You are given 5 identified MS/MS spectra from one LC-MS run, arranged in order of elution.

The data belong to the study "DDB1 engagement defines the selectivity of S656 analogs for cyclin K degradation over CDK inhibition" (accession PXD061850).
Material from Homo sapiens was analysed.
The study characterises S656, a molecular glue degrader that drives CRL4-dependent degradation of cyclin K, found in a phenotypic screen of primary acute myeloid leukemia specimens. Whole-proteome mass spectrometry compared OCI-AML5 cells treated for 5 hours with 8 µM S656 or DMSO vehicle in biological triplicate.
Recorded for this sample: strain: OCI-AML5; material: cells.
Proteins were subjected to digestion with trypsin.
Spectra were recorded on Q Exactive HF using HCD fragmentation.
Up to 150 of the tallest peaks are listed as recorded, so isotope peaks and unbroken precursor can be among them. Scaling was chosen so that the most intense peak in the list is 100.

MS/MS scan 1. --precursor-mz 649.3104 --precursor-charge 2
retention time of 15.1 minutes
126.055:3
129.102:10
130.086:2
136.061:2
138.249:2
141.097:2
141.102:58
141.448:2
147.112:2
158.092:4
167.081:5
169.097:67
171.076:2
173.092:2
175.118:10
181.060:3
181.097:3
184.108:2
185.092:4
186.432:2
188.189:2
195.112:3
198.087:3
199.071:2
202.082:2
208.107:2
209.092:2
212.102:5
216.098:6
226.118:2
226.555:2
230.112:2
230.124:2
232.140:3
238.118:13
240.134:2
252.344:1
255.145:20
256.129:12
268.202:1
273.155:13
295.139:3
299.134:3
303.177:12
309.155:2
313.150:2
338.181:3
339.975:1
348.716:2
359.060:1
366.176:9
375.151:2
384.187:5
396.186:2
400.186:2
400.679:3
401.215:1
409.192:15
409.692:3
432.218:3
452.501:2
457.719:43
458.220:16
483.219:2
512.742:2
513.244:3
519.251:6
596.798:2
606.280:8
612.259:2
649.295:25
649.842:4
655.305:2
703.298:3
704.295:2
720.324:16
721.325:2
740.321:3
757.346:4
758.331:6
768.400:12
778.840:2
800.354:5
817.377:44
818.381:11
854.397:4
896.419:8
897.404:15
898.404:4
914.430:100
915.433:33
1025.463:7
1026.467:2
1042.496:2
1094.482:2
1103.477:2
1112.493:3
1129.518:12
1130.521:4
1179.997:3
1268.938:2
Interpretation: [Delta:H(2)C(2)]-AASQPPNSSEAGR - 85%
Modified residues: an acetaldehyde adduct on the N-terminus
Calculated monoisotopic mass: 1296.6058 Da
Precursor error: +0.3 ppm
Share of listed intensity explained: 77%
Cleavages seen: 11 of 12
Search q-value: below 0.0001
Protein: Ena/VASP-like protein (EVL, Q9UI08)
Position in protein: 311-323
What each peak is: y9 (914.430) | b2 (169.097) | a2 (141.102) | y8 (817.377) | y9^2 (457.719) | y9 iso1 (915.433) | y7 (720.324) | y9^2 iso1 (458.220) | y9-NH3 (897.404) | y8^2 (409.192) | b3-H2O (238.118) | y3 (303.177) | y11 (1129.518) | b3 (256.129) | y8 iso1 (818.381) | y1 (175.118) | b4-H2O (366.176) | y9-H2O (896.419) | y6 (606.280) | y10-NH3 (1025.463) | y5 (519.251) | int(SQ) (216.098) | int(PN) (212.102) | b4 (384.187) | y8-NH3 (800.354) | y9-NH3 iso1 (898.404) | y11 iso1 (1130.521) | y1-NH3 (158.092) | y11-NH3 (1112.493) | int(PNS) (299.134) | int(SQP-H2O) (295.139) | y8-NH3^2 (400.679) | y8^2 iso1 (409.692) | y4 (432.218) | y2 (232.140) | y7-NH3 (703.298) | int(PP) (195.112) | int(SQ-H2O) (198.087) | y10-H2O^2 iso1 (513.244) | int(PPN) (309.155) | y10-H2O^2 (512.742) | int(QP) (226.118) | y7 iso1 (721.325) | y10-NH3 iso1 (1026.467) | y8-H2O^2 (400.186) | int(PPNS) (396.186) | int(PPNSS) (483.219) | y10 (1042.496) | int(PN-CO) (184.108) | int(SQP) (313.150) | int(NS) (202.082) | int(SSEA) (375.151) | y7-NH3 iso1 (704.295) | int(PPNSSE) (612.259)

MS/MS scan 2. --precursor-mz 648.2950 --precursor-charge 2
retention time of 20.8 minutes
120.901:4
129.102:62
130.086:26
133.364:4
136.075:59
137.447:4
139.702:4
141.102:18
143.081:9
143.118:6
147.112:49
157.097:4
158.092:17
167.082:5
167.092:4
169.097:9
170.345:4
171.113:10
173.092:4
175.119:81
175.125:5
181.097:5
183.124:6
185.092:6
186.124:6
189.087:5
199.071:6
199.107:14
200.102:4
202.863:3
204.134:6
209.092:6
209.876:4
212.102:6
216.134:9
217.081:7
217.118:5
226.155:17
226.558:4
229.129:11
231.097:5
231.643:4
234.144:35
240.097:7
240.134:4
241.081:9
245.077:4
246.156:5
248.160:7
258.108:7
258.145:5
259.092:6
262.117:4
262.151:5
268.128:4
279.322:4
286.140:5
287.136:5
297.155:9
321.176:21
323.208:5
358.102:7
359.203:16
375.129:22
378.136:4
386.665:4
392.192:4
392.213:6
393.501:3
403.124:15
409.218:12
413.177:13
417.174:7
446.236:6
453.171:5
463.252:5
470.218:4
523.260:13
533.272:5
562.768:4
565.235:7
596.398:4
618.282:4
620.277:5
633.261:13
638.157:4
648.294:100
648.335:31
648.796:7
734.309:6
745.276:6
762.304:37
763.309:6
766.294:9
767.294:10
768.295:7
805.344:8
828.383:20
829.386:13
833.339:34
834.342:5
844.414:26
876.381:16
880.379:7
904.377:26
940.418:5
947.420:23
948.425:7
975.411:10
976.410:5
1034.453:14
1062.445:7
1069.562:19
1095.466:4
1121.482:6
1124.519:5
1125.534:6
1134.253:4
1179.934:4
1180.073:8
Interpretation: [Delta:H(2)C(2)]-RDDGYEAAASSK - 85%
Modified residues: an acetaldehyde adduct on the N-terminus
Calculated monoisotopic mass: 1294.5790 Da
Precursor error: -2.7 ppm
Share of listed intensity explained: 47%
Cleavages seen: 9 of 11
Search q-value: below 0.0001
Protein: U4/U6.U5 tri-snRNP-associated protein 1 (SART1, O43290)
Position in protein: 98-109
What each peak is: p^2 (648.294) | y1-H2O (129.102) | immonium Y (136.075) | y1 (147.112) | b6 (762.304) | y2 (234.144) | b7 (833.339) | b8 (904.377) | y1-NH3 (130.086) | a9 (947.420) | y3 (321.176) | a8 (876.381) | a10 (1034.453) | b3 (413.177) | b5 (633.261) | b9 (975.411) | y2-H2O (216.134) | a7 (805.344) | p^2 iso1 (648.796) | b10 (1062.445) | a9 iso1 (948.425) | b7^2 (417.174) | a6 (734.309) | b6-NH3 (745.276) | b1 (183.124) | y4 (392.213) | b6 iso1 (763.309) | b7 iso1 (834.342) | y5 (463.252) | b9 iso1 (976.410) | b4-NH3 (453.171) | y2-NH3 (217.118) | y11-H2O (1095.466)

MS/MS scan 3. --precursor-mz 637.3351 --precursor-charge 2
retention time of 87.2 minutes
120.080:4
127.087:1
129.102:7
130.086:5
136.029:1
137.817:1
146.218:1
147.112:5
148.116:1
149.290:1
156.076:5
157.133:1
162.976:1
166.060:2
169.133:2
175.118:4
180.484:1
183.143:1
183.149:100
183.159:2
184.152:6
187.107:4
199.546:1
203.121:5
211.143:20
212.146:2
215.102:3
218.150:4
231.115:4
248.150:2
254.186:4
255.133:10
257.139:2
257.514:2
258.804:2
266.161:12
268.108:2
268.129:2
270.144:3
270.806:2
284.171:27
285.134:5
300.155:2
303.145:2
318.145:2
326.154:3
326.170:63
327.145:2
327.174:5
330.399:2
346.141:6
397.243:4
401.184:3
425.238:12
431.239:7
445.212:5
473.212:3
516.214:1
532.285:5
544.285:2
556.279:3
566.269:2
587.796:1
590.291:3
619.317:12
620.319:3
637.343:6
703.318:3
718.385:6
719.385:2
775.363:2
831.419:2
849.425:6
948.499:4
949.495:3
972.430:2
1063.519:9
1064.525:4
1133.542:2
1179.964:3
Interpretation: [Delta:H(2)C(2)]-ALDVMVSTFHK - 90%
Modified residues: an acetaldehyde adduct on the N-terminus
Calculated monoisotopic mass: 1272.6536 Da
Precursor error: +1.6 ppm
Share of listed intensity explained: 79%
Cleavages seen: 9 of 10
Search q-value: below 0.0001
Protein: Protein S100-A4 (S100A4, P26447)
Position in protein: 8-18
What each peak is: a2 (183.149) | b3 (326.170) | y2 (284.171) | b2 (211.143) | y2-H2O (266.161) | b4 (425.238) | y5 (619.317) | y9 (1063.519) | y1-H2O (129.102) | y3 (431.239) | y7 (849.425) | y6 (718.385) | int(DVM) (346.141) | a2 iso1 (184.152) | y1 (147.112) | y4 (532.285) | int(FH) (285.134) | y1-NH3 (130.086) | b3 iso1 (327.174) | int(DVMV) (445.212) | int(VM-CO) (203.121) | int(VM) (231.115) | int(VS) (187.107) | immonium F (120.080) | a4 (397.243) | y9 iso1 (1064.525) | y8 (948.499) | int(DV) (215.102) | y5 iso1 (620.319) | b5 (556.279) | int(STFH) (473.212) | y8 iso1 (949.495) | y6 iso1 (719.385) | int(FH-CO) (257.139) | int(MVS) (318.145) | b2 iso1 (212.146) | y7-H2O (831.419) | y1 iso1 (148.116)

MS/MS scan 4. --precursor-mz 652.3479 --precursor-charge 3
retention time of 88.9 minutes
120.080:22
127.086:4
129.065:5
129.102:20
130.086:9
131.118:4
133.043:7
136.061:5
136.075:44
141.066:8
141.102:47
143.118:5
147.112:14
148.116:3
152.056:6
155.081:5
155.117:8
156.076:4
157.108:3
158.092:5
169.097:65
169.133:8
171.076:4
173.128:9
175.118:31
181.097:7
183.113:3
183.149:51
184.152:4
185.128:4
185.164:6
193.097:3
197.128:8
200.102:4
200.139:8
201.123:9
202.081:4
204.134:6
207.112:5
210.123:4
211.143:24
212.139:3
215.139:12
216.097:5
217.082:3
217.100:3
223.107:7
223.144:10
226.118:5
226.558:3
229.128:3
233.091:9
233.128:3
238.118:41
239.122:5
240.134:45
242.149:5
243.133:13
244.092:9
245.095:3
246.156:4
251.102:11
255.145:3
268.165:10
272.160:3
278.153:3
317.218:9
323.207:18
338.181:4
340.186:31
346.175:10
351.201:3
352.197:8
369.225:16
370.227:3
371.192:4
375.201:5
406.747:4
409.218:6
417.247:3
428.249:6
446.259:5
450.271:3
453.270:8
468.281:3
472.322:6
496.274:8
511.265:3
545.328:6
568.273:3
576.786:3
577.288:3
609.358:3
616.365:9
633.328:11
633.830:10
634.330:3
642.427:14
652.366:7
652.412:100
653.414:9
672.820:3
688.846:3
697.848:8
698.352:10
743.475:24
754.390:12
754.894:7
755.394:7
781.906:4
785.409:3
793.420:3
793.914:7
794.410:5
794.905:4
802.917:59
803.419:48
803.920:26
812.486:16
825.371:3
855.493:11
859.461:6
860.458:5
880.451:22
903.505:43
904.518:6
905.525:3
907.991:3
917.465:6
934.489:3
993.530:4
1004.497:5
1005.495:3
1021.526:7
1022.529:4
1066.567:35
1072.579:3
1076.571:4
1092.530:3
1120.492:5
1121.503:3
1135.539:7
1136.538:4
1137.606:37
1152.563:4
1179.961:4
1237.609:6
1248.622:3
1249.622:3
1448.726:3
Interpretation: [Delta:H(2)C(2)]-GGPLPLEIMSGGGTHRPPR - 90%
Modified residues: an acetaldehyde adduct on the N-terminus
Calculated monoisotopic mass: 1954.0207 Da
Precursor error: +0.6 ppm
Share of listed intensity explained: 31%
Cleavages seen: 11 of 18
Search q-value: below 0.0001
Protein: Unconventional myosin-If (MYO1F, O00160)
Position in protein: 964-982
What each peak is: y15^2 (802.917) | y15^2 iso1 (803.419) | b3 (238.118) | int(PLE) (340.186) | y1 (175.118) | y15^2 iso2 (803.920) | a4 (323.207) | y3 (369.225) | y14^2 (754.390) | y12^2 (633.328) | int(GPL) (268.165) | y13^2 iso1 (698.352) | y12^2 iso1 (633.830) | y13^2 (697.848) | b2 (141.066) | int(LPLE) (453.270) | y3-NH3 (352.197) | b10 (1021.526) | y14^2 iso2 (755.394) | y11-NH3 (1135.539) | b16^2 (793.914) | y14^2 iso1 (754.894) | y16^2 (859.461) | y9-NH3 (917.465) | b3 iso1 (239.122) | y10-NH3 (1004.497) | b16^2 iso1 (794.410) | int(GGT) (216.097) | y1-NH3 (158.092) | b16^2 iso2 (794.905) | int(SGG) (202.081) | y11-NH3 iso1 (1136.538) | a3 (210.123) | y11 (1152.563) | b10 iso1 (1022.529) | y11^2 iso1 (577.288) | y2-NH3 (255.145) | y3 iso1 (370.227) | y11^2 (576.786) | y13-H2O^2 (688.846) | y12-NH3 (1248.622) | y11-NH3^2 (568.273) | y17^2 (907.991) | y12-NH3 iso1 (1249.622) | y10-NH3 iso1 (1005.495) | b4 (351.201) | y10^2 (511.265) | y12^2 iso2 (634.330) | y1-H2O (157.108)

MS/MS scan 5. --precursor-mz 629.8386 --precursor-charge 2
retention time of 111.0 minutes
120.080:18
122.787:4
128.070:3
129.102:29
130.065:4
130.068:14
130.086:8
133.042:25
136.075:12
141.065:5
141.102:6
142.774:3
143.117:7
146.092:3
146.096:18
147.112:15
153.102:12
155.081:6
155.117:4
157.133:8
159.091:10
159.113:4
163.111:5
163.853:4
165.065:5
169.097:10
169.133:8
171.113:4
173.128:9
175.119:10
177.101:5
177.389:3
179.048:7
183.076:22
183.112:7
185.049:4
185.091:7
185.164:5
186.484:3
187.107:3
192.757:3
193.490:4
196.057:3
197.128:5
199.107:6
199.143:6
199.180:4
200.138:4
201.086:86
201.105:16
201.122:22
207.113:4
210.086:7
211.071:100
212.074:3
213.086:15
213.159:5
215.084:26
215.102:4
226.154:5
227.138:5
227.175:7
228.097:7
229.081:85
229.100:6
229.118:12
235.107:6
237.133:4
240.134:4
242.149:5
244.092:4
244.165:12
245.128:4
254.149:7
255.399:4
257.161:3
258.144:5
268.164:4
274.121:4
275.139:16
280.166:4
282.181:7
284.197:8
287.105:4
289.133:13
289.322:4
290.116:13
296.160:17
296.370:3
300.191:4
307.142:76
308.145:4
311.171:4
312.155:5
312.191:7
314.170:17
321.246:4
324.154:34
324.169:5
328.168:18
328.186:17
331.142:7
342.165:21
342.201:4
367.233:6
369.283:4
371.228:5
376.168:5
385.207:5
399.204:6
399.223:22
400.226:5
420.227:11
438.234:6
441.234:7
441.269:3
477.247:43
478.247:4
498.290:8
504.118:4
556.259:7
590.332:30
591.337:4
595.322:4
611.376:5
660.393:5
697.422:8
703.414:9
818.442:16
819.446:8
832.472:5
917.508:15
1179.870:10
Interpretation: [Delta:H(2)C(2)]-DSLVDIIGIC[Carbamidomethyl]K - 90%
Modified residues: an acetaldehyde adduct on the N-terminus and carbamidomethylation on C10
Calculated monoisotopic mass: 1257.6639 Da
Precursor error: -1.0 ppm
Share of listed intensity explained: 59%
Cleavages seen: 9 of 10
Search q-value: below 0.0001
Protein: Replication protein A 70 kDa DNA-binding subunit (RPA1, P27694)
Position in protein: 314-324
What each peak is: b2-H2O (211.071) | a2 (201.086) | b2 (229.081) | y2 (307.142) | y4 (477.247) | b3-H2O (324.154) | y5 (590.332) | y1-H2O (129.102) | immonium C(cam) (133.042) | int(DIIG) (399.223) | int(SL) (201.122) | b3 (342.165) | int(LVD) (328.186) | a3 (314.170) | y7 (818.442) | y1 (147.112) | y8 (917.508) | y2-NH3 (290.116) | y2-H2O (289.133) | int(DI) (229.118) | y3 (420.227) | y6 (703.414) | int(SL-CO) (173.128) | y1-NH3 (130.086) | y7 iso1 (819.446) | int(IIG) (284.197) | int(SL-H2O) (183.112) | int(GIC[Carbamidomethyl]) (331.142) | int(IG-CO) (143.117) | b5 (556.259) | int(SLV-H2O) (282.181) | int(II) (227.175) | b4 (441.234) | int(LV) (213.159) | int(LV-CO) (185.164) | int(DIIG) iso1 (400.226) | y2 iso1 (308.145) | int(SLV) (300.191) | int(DII) (342.201) | int(IG) (171.113) | int(IC[Carbamidomethyl]) (274.121) | int(II-CO) (199.180) | y4 iso1 (478.247) | int(VD) (215.102) | y5 iso1 (591.337) | b2-H2O iso1 (212.074) | int(LVDI) (441.269) | int(VD-CO) (187.107)